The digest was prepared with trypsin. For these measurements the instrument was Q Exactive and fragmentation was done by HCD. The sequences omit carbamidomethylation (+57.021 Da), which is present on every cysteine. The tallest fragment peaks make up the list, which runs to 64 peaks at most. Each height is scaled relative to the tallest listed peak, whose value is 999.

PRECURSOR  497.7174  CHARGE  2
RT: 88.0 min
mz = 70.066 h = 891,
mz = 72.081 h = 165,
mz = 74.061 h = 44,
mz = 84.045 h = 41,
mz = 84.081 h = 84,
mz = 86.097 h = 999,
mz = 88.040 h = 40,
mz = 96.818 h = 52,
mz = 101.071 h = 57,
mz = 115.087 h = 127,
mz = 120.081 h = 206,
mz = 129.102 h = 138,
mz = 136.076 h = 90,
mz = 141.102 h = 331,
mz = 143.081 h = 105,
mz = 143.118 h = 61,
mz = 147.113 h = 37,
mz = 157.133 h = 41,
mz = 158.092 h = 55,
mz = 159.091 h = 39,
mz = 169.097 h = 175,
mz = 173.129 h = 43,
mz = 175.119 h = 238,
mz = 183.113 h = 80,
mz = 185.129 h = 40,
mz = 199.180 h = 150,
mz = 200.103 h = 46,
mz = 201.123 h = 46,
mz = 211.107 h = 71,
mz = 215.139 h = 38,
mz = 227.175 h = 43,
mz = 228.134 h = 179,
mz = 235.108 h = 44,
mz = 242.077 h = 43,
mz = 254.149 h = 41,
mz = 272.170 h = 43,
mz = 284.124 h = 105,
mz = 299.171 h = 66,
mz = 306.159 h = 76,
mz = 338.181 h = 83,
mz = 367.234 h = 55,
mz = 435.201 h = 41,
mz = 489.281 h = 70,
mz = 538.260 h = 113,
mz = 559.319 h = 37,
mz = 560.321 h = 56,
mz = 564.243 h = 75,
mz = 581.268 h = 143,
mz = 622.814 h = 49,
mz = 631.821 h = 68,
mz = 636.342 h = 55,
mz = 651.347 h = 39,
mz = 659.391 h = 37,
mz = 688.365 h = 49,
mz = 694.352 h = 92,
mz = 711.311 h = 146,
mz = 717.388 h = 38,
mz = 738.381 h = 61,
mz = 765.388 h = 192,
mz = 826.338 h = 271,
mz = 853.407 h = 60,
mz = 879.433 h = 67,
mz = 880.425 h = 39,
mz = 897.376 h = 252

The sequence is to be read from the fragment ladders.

A precursor at m/z 497.7174 with charge 2+ means a neutral mass of 993.420 Da.

The y series is read from the C-terminus and starts from water plus a proton (19.018):
y1 175.119: +156.101 = R
y2 306.159: +131.040 = M
y3 435.201: +129.042 = E
y4 564.243: +129.042 = E
y5 711.311: +147.068 = F
y6 826.338: +115.027 = D
y7 897.376: +71.038 = A
From the last y ion to the whole peptide (MH+): 97.05 = P

b ions: N-terminus first, starting mass one proton (1.007):
b2 169.097: +168.090 = maybe A + P; order not shown
b3 284.124: +115.027 = D

Peptide match PADFEEMR; calc. mass 993.423 Da.

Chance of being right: 99%
Annotated peaks:
* 70.066 = imm(P)
* 84.045 = imm(E-H2O)
* 88.040 = imm(D)
* 120.081 = imm(F)
* 141.102 = a2+
* 158.092 = y1-NH3+
* 169.097 = b2+
* 175.119 = y1+
* 284.124 = b3+
* 306.159 = y2+
* 435.201 = y3+
* 564.243 = y4+
* 711.311 = y5+
* 826.338 = y6+
* 897.376 = y7+